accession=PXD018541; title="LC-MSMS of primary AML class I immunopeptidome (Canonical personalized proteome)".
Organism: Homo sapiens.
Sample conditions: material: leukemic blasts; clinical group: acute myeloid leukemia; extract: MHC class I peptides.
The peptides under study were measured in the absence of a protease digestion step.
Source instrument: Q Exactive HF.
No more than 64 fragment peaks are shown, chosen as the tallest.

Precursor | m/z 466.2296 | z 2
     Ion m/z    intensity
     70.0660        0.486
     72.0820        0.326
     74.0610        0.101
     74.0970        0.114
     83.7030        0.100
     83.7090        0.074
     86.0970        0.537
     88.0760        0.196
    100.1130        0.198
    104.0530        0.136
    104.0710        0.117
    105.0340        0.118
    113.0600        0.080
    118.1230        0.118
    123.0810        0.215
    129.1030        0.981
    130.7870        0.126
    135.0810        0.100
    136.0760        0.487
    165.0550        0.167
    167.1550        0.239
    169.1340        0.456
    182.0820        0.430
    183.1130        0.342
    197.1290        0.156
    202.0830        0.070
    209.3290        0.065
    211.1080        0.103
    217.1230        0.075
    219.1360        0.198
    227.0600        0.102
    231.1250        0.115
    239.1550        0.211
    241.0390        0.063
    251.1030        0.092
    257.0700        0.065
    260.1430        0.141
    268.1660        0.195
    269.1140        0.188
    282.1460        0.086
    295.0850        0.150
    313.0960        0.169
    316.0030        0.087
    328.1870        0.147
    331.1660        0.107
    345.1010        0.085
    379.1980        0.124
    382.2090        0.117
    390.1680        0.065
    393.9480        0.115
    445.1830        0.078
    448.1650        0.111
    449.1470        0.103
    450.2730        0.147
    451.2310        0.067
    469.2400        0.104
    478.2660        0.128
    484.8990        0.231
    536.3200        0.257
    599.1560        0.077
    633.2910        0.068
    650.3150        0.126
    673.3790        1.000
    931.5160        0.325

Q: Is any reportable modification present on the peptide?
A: Yes, as follows: cyclisation to pyroglutamate on the N-terminus.

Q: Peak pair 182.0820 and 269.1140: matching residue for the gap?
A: The match is serine (S): gap 87.0320, residue mass 87.0320.

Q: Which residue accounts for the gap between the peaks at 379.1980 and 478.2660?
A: The spacing comes out at 99.0680. That corresponds to valine (V), residue mass 99.0684.

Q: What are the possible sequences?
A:
* [Gln->pyro-Glu]-QVAPVANSY, very high

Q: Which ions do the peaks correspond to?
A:
182.0820: y1
269.1140: y2
650.3150: y6
211.1080: b2
282.1460: b3
379.1980: b4
478.2660: b5
251.1030: y2-H2O
633.2910: y6-NH3
183.1130: a2
450.2730: a5
268.1660: int(VAP)
382.2090: int(PVAN)
469.2400: int(PVANS)
70.0660: imm. P
72.0820: imm. V
136.0760: imm. Y

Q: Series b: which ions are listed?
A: b2, b3, b4 and b5.

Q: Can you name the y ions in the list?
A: y1, y2 and y6.